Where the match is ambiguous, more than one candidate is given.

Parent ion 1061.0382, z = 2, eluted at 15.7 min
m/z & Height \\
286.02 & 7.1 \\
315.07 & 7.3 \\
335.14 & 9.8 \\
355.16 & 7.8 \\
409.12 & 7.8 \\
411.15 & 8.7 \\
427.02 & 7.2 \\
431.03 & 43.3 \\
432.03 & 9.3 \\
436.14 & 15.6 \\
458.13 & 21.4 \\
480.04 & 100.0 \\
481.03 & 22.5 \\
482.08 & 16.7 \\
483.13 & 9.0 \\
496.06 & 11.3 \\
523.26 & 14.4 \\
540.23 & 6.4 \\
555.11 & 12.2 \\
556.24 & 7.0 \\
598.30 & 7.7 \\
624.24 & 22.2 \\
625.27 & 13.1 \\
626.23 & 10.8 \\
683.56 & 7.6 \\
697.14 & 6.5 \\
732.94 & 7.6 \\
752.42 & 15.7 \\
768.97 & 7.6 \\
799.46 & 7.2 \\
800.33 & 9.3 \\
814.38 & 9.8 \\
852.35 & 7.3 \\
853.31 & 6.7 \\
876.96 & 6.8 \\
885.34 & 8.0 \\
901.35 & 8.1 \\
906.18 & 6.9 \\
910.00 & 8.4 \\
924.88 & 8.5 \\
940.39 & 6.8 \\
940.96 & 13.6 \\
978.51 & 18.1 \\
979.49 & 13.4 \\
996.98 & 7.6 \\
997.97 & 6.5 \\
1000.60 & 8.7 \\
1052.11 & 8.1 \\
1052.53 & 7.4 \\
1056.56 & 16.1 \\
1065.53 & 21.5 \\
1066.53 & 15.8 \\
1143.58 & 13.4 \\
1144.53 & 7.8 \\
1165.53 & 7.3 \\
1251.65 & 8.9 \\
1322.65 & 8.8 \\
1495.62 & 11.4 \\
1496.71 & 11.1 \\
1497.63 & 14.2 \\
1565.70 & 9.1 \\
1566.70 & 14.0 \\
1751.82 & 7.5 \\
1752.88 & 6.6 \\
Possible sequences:
* KLGAGEGGEASVSPEKTSTTSK, probability 99%
Mods: none; Matched intensity: 35%; Bond coverage: 12 of 21; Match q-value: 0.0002; Source protein: Treacle protein (TCOF1, Q13428); Residues: 1366-1387; Species: Homo sapiens; Measured neutral mass: 2120.062 Da
Fragment annotation: y3 (335.14), b5-18 (409.12), y4 (436.14), y5 (523.26), y6 (624.24), y7 (752.42), b9 (799.46), b10-18 (852.35), y9 (978.51), y9 M+1 (979.49), y21^2 (996.98), precursor-18^2 (1052.11), b12 (1056.56), y10 (1065.53), y10 M+1 (1066.53), b13 (1143.58), b13 M+1 (1144.53), y12 (1251.65), y13 (1322.65), b16 (1497.63), y16 (1565.70), y18 (1751.82), y18 M+1 (1752.88)

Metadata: Biological source: Homo sapiens. The sample: strain: HEK293A; material: cells; genotype: co-transfected NTD-RRP1B and CTD-PP1g split TurboID; treatment: biotin labeling; time: 4 h biotin labeling; extract: streptavidin affinity purification, on-bead digestion. Proteins were subjected to digestion with trypsin. The instrument was LTQ Orbitrap, and the fragmentation method was HCD. MS2 resolution: low (0.5 m/z tolerance).